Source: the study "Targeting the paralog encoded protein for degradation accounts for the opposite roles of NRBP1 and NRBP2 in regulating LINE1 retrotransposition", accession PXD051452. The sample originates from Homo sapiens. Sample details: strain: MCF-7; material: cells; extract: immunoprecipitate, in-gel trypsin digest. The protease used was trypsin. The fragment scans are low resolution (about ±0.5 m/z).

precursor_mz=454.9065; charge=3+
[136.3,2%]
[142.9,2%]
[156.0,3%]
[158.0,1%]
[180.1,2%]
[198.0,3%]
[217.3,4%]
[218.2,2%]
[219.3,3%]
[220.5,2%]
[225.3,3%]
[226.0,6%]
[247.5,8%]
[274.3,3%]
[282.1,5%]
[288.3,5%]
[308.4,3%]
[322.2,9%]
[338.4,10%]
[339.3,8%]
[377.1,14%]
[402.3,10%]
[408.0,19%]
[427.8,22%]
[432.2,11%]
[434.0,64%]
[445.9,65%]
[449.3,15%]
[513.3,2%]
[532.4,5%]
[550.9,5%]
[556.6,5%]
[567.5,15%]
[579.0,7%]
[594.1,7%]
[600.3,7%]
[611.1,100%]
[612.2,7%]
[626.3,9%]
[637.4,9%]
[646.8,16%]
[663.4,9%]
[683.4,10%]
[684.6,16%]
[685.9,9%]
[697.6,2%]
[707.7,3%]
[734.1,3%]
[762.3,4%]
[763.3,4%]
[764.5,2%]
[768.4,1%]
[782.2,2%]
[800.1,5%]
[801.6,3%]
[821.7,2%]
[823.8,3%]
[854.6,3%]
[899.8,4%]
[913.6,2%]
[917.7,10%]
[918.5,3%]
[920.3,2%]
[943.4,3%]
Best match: AASSKPEEIKM[+15.9949]R (near certain)
Modifications: oxidation on M11
Elemental formula: C56H99N17O20S
Precursor mass error: +0.3 ppm
Explained intensity: 33%
Backbone bonds with an ion: 5 of 11
Protein match: Cyclin-T1 (CCNT1, O60563)
Location: 472-483
Protein's organism: Homo sapiens
Residues whose order the peaks leave open: S4-I9, M11-R12
Fragment matches: 322.2 is y(2) +M[+15.9949]R, 567.5 is y(9)++, 611.1 is y(10)++ +S, 408.0 is y(10)+++, 646.8 is y(11)++ +A, 913.6 is b(9), 432.2 is y(3)-H2O, 637.4 is y(11)-H2O++, 449.3 is precursor-H2O+++